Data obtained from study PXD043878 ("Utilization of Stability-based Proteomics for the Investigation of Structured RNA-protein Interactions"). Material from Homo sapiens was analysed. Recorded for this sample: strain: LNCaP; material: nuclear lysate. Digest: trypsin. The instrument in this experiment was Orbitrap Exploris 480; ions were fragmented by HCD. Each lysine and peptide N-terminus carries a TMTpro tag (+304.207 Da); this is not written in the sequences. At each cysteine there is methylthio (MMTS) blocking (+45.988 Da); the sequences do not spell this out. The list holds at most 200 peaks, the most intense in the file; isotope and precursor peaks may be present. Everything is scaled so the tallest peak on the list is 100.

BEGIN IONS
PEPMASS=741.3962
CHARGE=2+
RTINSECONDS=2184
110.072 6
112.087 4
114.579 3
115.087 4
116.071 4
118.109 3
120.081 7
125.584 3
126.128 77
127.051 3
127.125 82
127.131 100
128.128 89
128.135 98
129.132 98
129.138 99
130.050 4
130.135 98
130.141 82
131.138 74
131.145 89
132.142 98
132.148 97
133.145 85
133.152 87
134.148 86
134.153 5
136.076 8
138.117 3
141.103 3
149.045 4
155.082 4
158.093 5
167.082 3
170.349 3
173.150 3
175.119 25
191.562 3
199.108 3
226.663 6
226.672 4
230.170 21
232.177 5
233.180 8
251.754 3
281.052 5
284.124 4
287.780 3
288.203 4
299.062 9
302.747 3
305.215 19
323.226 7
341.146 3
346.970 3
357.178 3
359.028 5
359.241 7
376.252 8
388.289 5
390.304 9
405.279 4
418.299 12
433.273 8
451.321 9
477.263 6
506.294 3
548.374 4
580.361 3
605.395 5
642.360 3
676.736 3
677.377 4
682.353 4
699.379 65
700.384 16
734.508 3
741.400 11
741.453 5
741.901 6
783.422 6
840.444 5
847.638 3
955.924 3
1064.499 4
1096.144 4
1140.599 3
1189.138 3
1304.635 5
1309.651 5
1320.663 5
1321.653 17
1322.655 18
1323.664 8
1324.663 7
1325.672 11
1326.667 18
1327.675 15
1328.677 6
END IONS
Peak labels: 175.119 [y1 +R], 288.203 [y2 +L], 359.241 [y3 +A], 642.360 [y6 +PGE], 699.379 [y7 +G], 1064.499 [y10 +YSD], 418.299 [b1 +I], 783.422 [b4 +YSD], 840.444 [b5 +G], 158.093 [y1-NH3], 682.353 [y7-NH3], 390.304 [a1], 741.400 [precursor(2+)], 284.124 [int PGE], 341.146 [int GPGE], 112.087 [imm(R-NH3)], 136.076 [imm(Y)], 305.215 [intact tag], 126.128 [tag reporter], 127.125 [tag reporter], 127.131 [tag reporter], 128.128 [tag reporter], 128.135 [tag reporter], 129.132 [tag reporter], 129.138 [tag reporter], 130.135 [tag reporter], 130.141 [tag reporter], 131.138 [tag reporter], 131.145 [tag reporter], 132.142 [tag reporter], 132.148 [tag reporter], 133.145 [tag reporter], 133.152 [tag reporter], 134.148 [tag reporter], 134.153 [tag reporter], 700.384 [y7 13C], 741.901 [precursor(2+) 13C]
Interpretation: IYSDGPGEALR
Probability correct: 99%
Molecular formula: C59[13C]7H105N15[15N]2O21; Theoretical neutral mass: 1480.7846 Da; Cleavages seen: 6 of 10; Protein: ATP-dependent RNA helicase DDX3X (DDX3X, O00571); Position in protein: 242-252; Observed mass: 1480.778 Da; Peptide ends: one end was not made by the enzyme; Order not fixed by the main ion series: Y2-D4, P6-E8